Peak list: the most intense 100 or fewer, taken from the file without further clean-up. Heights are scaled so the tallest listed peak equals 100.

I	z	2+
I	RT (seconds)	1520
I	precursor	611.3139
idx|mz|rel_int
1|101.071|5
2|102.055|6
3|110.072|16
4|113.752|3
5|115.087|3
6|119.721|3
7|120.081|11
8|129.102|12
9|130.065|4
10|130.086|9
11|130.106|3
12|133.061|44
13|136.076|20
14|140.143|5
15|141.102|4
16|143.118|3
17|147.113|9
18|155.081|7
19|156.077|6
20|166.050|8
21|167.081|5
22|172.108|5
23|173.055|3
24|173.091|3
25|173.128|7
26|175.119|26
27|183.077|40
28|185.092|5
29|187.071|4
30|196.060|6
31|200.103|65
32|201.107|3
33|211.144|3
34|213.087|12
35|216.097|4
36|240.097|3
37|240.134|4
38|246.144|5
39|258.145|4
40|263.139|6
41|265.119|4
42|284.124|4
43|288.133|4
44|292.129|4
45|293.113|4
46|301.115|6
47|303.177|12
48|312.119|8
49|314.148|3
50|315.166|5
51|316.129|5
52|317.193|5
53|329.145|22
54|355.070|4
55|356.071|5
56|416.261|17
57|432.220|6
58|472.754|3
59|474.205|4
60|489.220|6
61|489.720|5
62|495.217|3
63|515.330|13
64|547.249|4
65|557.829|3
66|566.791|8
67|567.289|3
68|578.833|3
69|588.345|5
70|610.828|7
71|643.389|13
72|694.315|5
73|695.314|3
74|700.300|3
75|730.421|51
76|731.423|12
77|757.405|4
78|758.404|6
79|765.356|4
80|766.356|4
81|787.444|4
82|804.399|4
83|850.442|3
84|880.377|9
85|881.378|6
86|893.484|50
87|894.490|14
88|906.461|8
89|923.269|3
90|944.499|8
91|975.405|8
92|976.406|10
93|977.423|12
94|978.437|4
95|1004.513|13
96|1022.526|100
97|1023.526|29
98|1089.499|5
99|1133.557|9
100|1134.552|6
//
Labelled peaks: {"175.119": "y(1)", "303.177": "y(2)", "416.261": "y(3)", "515.330": "y(4)", "643.389": "y(5)", "730.421": "y(6)", "893.484": "y(7)", "1022.526": "y(8)", "200.103": "b(2)", "329.145": "b(3)", "1004.513": "y(8)-H2O", "1133.557": "y(9)-NH3", "566.791": "y(9)-H2O++", "183.077": "b(2)-NH3", "312.119": "b(3)-NH3", "172.108": "a(2)", "216.097": "internal SQ", "265.119": "internal EY-CO", "293.113": "internal EY", "315.166": "internal SQV", "101.071": "Imm-Q", "102.055": "Imm-E", "136.076": "Imm-Y", "201.107": "b(2) isotope", "567.289": "y(9)-H2O++ isotope", "731.423": "y(6) isotope", "894.490": "y(7) isotope", "1023.526": "y(8) isotope", "1134.552": "y(9)-NH3 isotope"}
Likeliest peptide: AQEYSQVLQR
Assignment confidence: near certain, 99%
Modifications: none; Molecular formula: C52H84N16O18; Theoretical neutral mass: 1220.6149 Da; Intensity explained: 57%; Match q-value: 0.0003; Organism: Mycobacterium tuberculosis; Precursor neutral mass: 1220.613 Da; Stretches of unproven order: A1-Q2

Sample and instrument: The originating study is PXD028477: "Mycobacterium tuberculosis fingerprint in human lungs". Species listed for the study: Homo sapiens and Mycobacterium tuberculosis H37Rv. The sample: material: exhaled breath condensate; extract: total protein, trypsin digest. Digestion: trypsin. Which instrument? Q Exactive HF-X.